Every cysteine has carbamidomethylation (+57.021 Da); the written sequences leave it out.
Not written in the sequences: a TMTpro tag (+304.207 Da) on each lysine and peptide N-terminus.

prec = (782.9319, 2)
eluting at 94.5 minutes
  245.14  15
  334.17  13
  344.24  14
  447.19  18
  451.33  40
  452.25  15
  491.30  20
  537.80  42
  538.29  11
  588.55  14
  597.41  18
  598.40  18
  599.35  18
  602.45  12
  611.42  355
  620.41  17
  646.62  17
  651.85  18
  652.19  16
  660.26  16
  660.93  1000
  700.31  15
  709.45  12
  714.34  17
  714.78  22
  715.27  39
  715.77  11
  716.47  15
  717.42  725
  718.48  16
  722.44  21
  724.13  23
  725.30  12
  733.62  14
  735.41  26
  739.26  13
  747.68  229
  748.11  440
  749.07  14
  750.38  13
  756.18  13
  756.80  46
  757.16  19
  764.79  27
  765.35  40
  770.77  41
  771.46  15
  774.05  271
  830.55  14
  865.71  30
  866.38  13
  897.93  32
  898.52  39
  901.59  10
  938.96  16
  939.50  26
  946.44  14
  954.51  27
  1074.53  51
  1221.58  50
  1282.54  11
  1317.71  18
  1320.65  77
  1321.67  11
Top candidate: SVEDPNQFVLL (99%)
Modifications: only the fixed ones
Formula: C65[13C]7H114N14[15N]2O22
Calculated mass: 1563.8469 Da
Intensity explained: 27%
Protein: Antibiotic biosynthesis monooxygenase (KY5_4705, A0A291QE38)
Residues whose order the peaks leave open: S1-D4, P5-F8
Marked peaks:
b4-H2O+ 717.42
parent-H2O++ 774.05
b9+ 1320.65
b8+ 1221.58
b4+ 735.41
b4-H2O+ iso1 718.48
b9+ iso1 1321.67

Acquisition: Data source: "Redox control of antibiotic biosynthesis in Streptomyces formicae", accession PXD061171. This one is from Streptomyces formicae. The sample: material: whole-cell biomass; medium: SFM agar; time: 5 days growth. Enzyme: trypsin. The instrument was Orbitrap Eclipse, and the fragmentation method was CID. The fragment scans are low resolution (about ±0.5 m/z).